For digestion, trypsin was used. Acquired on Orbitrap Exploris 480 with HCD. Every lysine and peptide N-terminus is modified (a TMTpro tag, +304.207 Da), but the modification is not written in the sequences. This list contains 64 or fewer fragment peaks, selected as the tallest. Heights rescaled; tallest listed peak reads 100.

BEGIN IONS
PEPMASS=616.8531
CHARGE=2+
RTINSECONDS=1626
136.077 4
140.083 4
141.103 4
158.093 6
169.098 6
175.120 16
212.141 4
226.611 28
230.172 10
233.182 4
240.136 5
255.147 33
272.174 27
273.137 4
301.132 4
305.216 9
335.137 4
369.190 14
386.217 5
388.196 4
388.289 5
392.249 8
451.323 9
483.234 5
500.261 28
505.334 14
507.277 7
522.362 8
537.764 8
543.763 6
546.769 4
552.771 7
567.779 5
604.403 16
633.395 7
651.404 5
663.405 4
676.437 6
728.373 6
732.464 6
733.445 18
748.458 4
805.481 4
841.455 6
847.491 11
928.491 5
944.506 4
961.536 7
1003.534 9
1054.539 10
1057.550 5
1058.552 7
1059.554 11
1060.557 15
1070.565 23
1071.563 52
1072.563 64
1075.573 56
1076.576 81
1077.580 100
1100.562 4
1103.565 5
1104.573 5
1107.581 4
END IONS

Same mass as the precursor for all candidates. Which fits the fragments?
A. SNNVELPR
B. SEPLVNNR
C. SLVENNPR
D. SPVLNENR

C (SLVENNPR).

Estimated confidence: 99%
Fragment ions:
- y1, 175.120
- y2, 272.174
- y3, 386.217
- y4, 500.261
- y6, 728.373
- y7, 841.455
- b1, 392.249
- b2, 505.334
- b3, 604.403
- b4, 733.445
- b5, 847.491
- b6, 961.536
- y1-NH3, 158.093
- y2-NH3, 255.147
- y3-NH3, 369.190
- y4-NH3, 483.234
- b6-NH3, 944.506
- intact tag, 305.216